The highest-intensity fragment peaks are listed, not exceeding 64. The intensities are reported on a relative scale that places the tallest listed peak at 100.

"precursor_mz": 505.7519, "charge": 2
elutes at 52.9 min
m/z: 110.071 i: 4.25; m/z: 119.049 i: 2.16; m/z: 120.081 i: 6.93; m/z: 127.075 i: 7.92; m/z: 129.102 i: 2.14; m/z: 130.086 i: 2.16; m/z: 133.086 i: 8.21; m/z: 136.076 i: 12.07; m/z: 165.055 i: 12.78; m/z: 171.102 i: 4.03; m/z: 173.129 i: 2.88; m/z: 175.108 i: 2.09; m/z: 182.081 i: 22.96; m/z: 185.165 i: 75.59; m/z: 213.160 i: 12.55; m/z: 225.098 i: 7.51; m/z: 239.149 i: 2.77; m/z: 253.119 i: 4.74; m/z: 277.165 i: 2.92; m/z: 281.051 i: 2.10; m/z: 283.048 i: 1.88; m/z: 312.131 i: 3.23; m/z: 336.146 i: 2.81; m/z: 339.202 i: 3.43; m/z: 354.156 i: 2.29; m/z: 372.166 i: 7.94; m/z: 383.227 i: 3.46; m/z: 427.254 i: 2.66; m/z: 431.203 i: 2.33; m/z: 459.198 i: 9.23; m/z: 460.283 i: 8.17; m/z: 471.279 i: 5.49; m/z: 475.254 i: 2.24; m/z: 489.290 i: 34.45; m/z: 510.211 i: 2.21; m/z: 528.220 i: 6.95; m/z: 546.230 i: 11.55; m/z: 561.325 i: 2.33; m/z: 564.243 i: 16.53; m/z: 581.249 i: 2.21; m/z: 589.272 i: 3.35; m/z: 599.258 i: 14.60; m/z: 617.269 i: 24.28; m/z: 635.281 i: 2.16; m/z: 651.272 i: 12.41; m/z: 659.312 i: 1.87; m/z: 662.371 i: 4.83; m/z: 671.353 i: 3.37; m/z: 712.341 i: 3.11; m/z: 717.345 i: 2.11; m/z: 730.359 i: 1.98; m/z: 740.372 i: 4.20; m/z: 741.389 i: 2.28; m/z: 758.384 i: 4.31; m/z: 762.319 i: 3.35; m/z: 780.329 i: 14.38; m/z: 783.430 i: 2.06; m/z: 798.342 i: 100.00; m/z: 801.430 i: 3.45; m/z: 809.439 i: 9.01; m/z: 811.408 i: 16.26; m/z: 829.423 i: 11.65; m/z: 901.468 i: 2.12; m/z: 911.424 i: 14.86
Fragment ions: 110.07 [H immonium]; 120.08 [F immonium]; 136.08 [Y immonium]; 182.08 [y(1)]; 185.17 [a(2)]; 213.16 [b(2)]; 225.10 [int. SH]; 253.12 [y(2)]; 312.13 [int. SHS]; 354.16 [int. FSH-H2O]; 372.17 [int. FSH]; 459.20 [int. FSHS]; 546.23 [y(5)-H2O]; 564.24 [y(5)]; 651.27 [y(6)]; 671.35 [b(6)]; 740.37 [b(7)-H2O]; 758.38 [b(7)]; 780.33 [y(7)-H2O]; 798.34 [y(7)]; 801.43 [a(8)]; 811.41 [b(8)-H2O]; 829.42 [b(8)]; 911.42 [y(8)]
First choice: VIFSHSSAY, probability 99%
Modified residues: none | Precursor error: +2.3 ppm | Bond coverage: 7 of 8 | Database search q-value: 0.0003 | Source protein: Dipeptidase 1 (DPEP1, P16444) | Protein positions: 231-239 | Protein's organism: Homo sapiens | Neutral mass: 1009.489 Da | Residues whose order the peaks leave open: H5-S6

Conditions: The sample originates from Homo sapiens. The sample: material: primary tumor tissue (colon); clinical group: colorectal adenocarcinoma; extract: HLA class I peptides (W6/32 immunoprecipitation). Peptides analyzed as is, no protease digest. Recorded on Orbitrap Ascend.